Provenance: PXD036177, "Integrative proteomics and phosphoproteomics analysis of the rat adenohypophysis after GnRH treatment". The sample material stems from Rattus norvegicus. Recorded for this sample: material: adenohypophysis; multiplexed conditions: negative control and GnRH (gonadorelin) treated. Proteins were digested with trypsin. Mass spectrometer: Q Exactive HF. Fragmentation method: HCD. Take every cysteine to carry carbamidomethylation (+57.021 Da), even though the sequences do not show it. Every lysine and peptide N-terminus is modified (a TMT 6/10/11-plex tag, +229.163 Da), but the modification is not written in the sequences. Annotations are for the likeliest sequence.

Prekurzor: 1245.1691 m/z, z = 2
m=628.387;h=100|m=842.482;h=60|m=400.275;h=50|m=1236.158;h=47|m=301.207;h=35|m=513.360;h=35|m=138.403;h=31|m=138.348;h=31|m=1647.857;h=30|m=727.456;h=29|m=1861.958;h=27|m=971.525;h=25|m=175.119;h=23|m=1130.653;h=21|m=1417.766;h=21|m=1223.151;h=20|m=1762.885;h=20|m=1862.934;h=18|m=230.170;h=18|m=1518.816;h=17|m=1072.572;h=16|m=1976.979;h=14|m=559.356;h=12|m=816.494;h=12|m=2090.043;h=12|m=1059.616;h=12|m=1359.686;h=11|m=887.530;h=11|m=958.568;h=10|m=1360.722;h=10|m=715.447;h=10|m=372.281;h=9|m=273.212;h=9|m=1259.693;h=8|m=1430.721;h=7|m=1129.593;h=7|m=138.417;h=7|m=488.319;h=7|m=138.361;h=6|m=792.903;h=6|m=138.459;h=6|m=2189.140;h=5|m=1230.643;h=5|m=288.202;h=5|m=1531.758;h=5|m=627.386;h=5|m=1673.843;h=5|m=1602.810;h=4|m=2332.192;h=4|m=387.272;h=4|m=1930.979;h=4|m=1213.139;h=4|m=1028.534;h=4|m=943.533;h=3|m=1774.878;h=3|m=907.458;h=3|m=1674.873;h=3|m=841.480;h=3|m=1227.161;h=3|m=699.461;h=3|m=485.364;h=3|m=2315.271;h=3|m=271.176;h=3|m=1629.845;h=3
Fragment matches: 175.119 y1, 230.170 intact tag, 271.176 y2-NH3, 273.212 a1, 288.202 y2, 301.207 b1, 372.281 a2, 387.272 y3, 400.275 b2, 485.364 a3, 488.319 y4, 513.360 b3, 559.356 y5, 628.387 b4, 699.461 a5, 715.447 y7, 727.456 b5, 816.494 y8, 842.482 b6, 887.530 y9, 943.533 a7, 958.568 y10, 971.525 b7, 1059.616 y11, 1072.572 b8, 1129.593 b9, 1130.653 y12, 1230.643 b10, 1236.158 precursor-H2O²⁺, 1259.693 y13, 1359.686 b11, 1417.766 y15, 1430.721 b12, 1518.816 y16, 1531.758 b13, 1602.810 b14, 1629.845 y17-H2O, 1647.857 y17, 1673.843 b15, 1762.885 y18, 1774.878 b16, 1861.958 y19, 1930.979 b18, 1976.979 y20, 2189.140 y22
Proposed peptide: AVLDVDETGTEATAATGVATVIR
Certainty: 99%
Next best: none found
Modifications: only the fixed ones; Elemental formula: C103[13C]4H182N27[15N]O39; Calculated mass: 2488.3224 Da; Matched intensity: 81%; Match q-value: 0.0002; Organism: Rattus norvegicus; Observed mass: 2488.324 Da; Residues whose order the peaks leave open: G17-V18